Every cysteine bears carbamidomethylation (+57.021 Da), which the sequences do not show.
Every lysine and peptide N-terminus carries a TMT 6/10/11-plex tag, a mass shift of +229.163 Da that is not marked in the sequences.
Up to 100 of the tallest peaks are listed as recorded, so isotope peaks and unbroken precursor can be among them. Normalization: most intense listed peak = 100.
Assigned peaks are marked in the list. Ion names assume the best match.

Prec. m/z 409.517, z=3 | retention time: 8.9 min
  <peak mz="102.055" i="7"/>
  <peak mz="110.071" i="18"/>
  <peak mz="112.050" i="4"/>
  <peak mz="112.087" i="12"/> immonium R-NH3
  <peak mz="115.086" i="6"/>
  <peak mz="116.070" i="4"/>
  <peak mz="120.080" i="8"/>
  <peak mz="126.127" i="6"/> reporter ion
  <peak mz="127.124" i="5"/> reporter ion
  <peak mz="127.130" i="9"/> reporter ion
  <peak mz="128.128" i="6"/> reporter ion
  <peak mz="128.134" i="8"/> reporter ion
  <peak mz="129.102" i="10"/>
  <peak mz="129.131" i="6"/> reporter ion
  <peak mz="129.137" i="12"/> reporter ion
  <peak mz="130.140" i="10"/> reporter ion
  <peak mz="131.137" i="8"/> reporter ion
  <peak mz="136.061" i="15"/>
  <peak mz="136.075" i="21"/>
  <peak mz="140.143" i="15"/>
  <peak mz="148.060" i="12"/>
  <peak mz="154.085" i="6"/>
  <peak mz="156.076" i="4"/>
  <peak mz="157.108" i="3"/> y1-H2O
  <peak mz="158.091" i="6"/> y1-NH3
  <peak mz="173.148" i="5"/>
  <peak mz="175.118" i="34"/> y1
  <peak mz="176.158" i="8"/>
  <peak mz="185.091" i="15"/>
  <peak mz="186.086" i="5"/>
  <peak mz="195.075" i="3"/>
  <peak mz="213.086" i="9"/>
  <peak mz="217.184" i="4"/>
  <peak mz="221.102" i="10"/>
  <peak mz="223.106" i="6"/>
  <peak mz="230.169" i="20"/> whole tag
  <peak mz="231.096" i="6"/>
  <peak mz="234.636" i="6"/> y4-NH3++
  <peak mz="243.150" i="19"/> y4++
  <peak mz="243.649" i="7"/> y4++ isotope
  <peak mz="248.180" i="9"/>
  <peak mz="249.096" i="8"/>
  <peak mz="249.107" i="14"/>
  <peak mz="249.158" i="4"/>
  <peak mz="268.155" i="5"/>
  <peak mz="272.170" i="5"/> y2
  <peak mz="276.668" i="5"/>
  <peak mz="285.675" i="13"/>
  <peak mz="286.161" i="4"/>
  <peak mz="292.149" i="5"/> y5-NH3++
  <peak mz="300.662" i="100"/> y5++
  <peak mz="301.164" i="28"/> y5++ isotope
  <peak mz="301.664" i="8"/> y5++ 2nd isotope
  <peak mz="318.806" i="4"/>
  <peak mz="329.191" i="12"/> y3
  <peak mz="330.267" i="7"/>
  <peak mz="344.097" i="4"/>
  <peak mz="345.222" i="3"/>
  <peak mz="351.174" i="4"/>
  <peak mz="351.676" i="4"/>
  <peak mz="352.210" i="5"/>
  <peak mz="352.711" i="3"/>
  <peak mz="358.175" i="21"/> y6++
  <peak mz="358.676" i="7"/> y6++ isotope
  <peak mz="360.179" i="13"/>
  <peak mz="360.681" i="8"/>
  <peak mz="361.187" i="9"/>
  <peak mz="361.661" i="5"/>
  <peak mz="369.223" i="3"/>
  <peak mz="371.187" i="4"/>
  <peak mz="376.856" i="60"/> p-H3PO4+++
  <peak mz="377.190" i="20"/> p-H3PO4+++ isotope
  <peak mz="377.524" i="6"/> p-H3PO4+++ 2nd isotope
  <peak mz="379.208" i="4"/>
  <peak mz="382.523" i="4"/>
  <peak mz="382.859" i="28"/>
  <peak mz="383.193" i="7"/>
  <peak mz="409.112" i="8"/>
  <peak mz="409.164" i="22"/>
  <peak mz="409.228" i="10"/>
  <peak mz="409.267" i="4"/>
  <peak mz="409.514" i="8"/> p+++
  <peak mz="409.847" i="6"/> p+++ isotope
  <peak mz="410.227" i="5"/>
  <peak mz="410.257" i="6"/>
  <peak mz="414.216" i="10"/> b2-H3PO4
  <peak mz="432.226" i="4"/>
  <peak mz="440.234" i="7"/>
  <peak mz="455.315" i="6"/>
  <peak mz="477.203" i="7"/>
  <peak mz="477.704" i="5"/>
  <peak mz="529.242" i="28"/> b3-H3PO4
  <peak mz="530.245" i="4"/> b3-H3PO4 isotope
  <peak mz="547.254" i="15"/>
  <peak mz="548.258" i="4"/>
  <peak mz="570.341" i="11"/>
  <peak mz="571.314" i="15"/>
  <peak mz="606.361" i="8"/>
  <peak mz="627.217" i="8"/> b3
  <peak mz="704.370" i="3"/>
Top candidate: S(ph)DDDRGPR
Reliability: 0.99
Mods: phosphorylation on S1
Chemical formula: C42[13C]4H77N15[15N]O21P
Backbone bonds with an ion: 6 of 7
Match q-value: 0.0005

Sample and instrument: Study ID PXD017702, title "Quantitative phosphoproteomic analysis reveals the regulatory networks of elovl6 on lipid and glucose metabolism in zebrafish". Organism(s): Danio rerio. Conditions of this sample: material: liver; extract: IMAC phosphopeptide enrichment; tmt mix: wild type and elovl6 knockout livers. Digestion was done with trypsin. Spectra were acquired by HCD fragmentation; the instrument was Q Exactive Plus.